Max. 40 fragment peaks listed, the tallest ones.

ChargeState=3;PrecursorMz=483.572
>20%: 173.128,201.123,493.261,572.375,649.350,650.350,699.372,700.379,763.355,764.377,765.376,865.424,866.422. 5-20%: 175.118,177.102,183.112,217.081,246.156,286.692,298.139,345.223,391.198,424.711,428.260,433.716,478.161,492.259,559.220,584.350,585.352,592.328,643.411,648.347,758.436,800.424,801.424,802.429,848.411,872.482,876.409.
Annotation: 286.692 is y5++; 478.161 is b5; 559.220 is b6-H2O; 572.375 is y5; 643.411 is y6; 758.436 is y7; 872.482 is y8
Candidate peptides:
  M[+15.9949]TGDGVNDAPSLKK, fairly high, 90%
Theoretical neutral mass: 1447.6977 Da
Matched intensity: 8%
Cleavages seen: 5 of 13
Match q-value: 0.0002
Cleavage: one end was not made by the enzyme
Order taken from the database: M1-G5, P10-K14

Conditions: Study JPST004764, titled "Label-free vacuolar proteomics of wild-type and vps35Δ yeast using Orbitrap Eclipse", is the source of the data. The sample was obtained from Saccharomyces cerevisiae. The sample: strain: BY4741; material: isolated vacuoles; genotype: wild type; time: stationary phase. Digestion of the proteins employed trypsin. The instrument in this experiment was Orbitrap Eclipse; ions were fragmented by HCD.